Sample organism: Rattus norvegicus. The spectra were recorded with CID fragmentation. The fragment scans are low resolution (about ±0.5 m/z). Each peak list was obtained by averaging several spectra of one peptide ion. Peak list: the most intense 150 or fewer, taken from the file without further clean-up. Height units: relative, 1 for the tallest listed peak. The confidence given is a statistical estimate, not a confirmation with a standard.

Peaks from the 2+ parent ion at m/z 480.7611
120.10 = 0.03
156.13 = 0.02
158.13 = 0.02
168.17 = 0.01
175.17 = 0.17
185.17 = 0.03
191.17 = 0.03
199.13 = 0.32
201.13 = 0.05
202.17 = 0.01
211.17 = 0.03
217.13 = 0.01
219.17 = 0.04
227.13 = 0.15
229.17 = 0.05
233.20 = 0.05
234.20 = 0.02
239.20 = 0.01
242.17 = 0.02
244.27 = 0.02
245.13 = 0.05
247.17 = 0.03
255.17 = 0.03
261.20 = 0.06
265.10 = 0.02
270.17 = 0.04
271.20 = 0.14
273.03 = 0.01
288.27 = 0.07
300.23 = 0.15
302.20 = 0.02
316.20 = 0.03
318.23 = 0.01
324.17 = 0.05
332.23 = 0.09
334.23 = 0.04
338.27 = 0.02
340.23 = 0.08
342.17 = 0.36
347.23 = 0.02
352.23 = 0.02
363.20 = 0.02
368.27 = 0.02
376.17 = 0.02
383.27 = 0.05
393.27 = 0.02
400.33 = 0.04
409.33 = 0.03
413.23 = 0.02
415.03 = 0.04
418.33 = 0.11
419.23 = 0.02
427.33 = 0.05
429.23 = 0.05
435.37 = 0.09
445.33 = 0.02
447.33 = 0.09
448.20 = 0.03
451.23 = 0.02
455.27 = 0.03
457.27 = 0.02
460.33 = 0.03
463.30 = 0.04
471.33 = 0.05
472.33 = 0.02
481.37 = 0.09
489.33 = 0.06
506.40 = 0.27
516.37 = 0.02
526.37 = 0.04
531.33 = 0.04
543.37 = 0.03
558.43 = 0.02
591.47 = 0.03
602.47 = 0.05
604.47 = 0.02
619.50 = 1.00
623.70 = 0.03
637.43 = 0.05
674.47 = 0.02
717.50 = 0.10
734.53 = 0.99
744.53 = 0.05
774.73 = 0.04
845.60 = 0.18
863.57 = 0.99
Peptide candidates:
1. PEDLAFLR (confidence 0.99)
Formula: C44H69N11O13
Calculated monoisotopic mass: 959.5076 Da
Share of listed intensity explained: 70%
From protein: Mannosyl-oligosaccharide glucosidase (Mogs, O88941)
Organism: Rattus norvegicus
Identified fragments: 120.10 -> imm F | 175.17 -> y1 | 199.13 -> a2 | 227.13 -> b2 | 271.20 -> y2-NH3 | 288.27 -> y2 | 324.17 -> b3-H2O | 342.17 -> b3 | 418.33 -> y3-NH3 | 419.23 -> y3-NH3 13C | 427.33 -> a4 | 435.37 -> y3 | 455.27 -> b4 | 489.33 -> y4-NH3 | 506.40 -> y4 | 526.37 -> b5 | 602.47 -> y5-NH3 | 619.50 -> y5 | 717.50 -> y6-NH3 | 734.53 -> y6 | 845.60 -> y7-H2O | 863.57 -> y7